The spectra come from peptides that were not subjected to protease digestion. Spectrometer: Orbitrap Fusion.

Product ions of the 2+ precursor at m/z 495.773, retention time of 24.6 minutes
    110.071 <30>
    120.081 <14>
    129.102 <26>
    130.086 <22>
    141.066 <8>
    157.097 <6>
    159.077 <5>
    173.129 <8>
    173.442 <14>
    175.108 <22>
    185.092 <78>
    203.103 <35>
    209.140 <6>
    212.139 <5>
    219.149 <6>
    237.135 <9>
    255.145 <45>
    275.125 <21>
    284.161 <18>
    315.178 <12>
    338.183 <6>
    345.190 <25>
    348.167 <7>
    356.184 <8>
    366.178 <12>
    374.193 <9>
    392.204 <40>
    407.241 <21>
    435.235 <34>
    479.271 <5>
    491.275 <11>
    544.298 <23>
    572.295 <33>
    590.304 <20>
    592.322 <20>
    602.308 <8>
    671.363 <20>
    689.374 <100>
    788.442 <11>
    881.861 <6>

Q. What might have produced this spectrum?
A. TTVPTVHHV [0.99]

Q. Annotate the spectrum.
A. immonium H 110.07, a2 175.11, b2-H2O 185.09, b2 203.10, y2-H2O 237.14, y2 255.15, internal HH 275.13, b3-H2O 284.16, internal TVH 338.18, y6²⁺ 345.19, y3-H2O 374.19, y3 392.20, internal PTVH 435.24, y4 491.28, internal PTVHH 572.30, y5 592.32, y6-H2O 671.36, y6 689.37, y7 788.44

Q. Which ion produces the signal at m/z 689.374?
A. m/z 689.374 is assigned as y6, that is, the last 6 residues (PTVHHV), charge 1+.

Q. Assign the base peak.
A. The peak at m/z 689.374 belongs to y6, i.e. the last 6 residues (PTVHHV), charge 1+.

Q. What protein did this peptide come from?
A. ERI1 exoribonuclease 2 (ERI2, A8K979), residues 382 to 390.